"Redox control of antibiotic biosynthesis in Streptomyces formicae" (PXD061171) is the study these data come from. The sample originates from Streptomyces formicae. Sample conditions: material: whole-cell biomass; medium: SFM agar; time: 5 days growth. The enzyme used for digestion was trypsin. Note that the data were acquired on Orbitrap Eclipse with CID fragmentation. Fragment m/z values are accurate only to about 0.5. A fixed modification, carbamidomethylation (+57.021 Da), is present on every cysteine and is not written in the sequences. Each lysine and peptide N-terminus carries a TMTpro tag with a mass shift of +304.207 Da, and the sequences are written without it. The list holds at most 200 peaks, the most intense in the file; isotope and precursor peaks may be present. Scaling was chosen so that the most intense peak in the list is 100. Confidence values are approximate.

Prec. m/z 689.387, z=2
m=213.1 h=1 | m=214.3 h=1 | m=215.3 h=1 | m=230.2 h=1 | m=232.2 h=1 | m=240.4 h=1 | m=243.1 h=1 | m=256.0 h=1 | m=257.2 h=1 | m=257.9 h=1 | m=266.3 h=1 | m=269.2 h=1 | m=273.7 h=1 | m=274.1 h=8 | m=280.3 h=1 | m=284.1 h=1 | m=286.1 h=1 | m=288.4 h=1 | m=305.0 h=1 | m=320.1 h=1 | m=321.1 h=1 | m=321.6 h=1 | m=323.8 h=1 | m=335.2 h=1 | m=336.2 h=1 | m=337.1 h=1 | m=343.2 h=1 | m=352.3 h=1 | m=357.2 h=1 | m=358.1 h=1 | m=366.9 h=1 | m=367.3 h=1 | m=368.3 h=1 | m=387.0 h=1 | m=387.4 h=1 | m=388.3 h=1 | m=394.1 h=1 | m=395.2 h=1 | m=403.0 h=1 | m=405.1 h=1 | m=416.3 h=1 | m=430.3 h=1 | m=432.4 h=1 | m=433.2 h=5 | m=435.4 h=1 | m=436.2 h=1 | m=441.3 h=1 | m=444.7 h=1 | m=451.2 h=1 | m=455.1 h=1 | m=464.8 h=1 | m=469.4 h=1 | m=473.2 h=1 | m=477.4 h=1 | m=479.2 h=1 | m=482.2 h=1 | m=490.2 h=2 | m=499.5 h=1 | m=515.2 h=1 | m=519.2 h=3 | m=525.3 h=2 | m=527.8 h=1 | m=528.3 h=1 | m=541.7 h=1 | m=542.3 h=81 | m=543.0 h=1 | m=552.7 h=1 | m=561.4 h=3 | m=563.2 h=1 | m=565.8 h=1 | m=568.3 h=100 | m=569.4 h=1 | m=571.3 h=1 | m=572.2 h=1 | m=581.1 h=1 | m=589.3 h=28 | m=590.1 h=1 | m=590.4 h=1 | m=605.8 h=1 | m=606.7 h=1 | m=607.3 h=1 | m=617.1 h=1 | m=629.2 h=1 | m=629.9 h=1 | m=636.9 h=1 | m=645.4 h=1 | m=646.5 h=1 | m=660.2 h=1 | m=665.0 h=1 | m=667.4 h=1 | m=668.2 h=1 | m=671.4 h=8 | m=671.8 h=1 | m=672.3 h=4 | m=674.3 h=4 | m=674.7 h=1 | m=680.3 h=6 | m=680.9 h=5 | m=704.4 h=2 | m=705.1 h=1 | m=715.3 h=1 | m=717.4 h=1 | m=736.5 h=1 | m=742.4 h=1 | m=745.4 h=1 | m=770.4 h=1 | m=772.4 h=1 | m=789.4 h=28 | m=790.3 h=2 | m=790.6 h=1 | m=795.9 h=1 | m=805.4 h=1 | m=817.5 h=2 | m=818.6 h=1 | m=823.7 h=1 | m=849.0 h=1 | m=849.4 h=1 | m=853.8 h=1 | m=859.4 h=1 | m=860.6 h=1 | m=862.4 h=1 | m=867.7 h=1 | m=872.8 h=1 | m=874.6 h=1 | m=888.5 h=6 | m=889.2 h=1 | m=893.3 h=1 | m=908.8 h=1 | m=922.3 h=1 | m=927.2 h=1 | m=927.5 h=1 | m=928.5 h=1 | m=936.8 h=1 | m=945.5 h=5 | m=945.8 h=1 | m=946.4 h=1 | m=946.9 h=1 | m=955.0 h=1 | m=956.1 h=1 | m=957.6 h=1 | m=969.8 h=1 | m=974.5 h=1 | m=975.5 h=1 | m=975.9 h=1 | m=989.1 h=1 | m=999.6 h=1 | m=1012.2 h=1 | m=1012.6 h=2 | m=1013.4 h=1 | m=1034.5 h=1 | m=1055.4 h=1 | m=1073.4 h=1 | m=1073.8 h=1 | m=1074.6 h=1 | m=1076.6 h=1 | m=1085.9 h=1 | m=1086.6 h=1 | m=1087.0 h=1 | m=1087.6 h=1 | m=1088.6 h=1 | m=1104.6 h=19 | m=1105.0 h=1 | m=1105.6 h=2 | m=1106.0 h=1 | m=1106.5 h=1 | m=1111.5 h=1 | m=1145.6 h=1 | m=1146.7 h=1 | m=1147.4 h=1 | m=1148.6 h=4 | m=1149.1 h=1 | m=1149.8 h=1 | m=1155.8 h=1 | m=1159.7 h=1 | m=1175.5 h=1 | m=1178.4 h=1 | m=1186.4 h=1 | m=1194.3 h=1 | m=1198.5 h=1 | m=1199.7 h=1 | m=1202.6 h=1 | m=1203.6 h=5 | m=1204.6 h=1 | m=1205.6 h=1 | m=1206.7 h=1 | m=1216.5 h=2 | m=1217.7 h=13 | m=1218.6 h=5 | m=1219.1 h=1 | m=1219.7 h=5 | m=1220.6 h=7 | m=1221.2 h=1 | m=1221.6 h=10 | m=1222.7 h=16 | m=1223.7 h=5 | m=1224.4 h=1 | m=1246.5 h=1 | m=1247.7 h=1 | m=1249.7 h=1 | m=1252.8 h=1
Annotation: y2 +VR 274.1; y4 +SE 490.2; y5 +V 589.3; y6 +D 704.4; y7 +I 817.5; y8 +Q 945.5; b1 +Q 433.2; b2 +Q 561.4; b3 +I 674.3; b4 +D 789.4; b5 +V 888.5; b7 +SE 1104.6; b8 +V 1203.6; parent-18^2+ 680.3; b4 M+1 790.3; y7 M+1 818.6; b8 M+1 1204.6
Sequence: QQIDVSEVR
Reliability: 99%
Mods: only the fixed ones | Calculated mass: 1376.7584 Da | Intensity explained: 26% | Cleavages seen: 7 of 8 | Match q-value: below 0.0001 | Protein match: Diaminobutyrate-pyruvate transaminase & L-2,4-diaminobutyrate decarboxylase (KY5_6408c, A0A291QIU2) | Species: Streptomyces formicae | Residues whose order the peaks leave open: S6-E7